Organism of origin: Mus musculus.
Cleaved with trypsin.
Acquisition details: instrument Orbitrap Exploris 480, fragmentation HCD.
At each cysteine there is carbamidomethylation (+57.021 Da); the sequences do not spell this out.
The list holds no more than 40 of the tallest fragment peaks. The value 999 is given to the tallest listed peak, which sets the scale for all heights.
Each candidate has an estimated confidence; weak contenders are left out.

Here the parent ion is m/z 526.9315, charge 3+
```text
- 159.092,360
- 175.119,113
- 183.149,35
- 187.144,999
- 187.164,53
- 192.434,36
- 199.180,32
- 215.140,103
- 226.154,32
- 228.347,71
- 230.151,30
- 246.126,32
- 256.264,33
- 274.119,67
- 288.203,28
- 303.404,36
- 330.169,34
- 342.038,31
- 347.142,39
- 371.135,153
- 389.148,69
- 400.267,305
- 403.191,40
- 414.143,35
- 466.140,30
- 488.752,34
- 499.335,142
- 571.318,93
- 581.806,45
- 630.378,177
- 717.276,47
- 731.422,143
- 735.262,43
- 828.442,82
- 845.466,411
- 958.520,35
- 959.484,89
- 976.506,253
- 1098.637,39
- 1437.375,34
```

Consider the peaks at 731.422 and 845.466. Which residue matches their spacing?
It works out to 114.044, which fits asparagine (N) (residue mass 114.043).

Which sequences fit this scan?
TIDSWMNTMVPKR
Probability correct: 99%

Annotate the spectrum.
mz,ion
159.092,imm(W)
175.119,y1
187.144,a2
215.140,b2
226.154,internal PK
246.126,internal SW-CO
274.119,internal SW
330.169,b3
347.142,internal MNT
371.135,internal DSW-H2O
389.148,internal DSW
400.267,y3
488.752,y8^2+
499.335,y4
630.378,y5
731.422,y6
828.442,y7-NH3
845.466,y7
959.484,y8-NH3
976.506,y8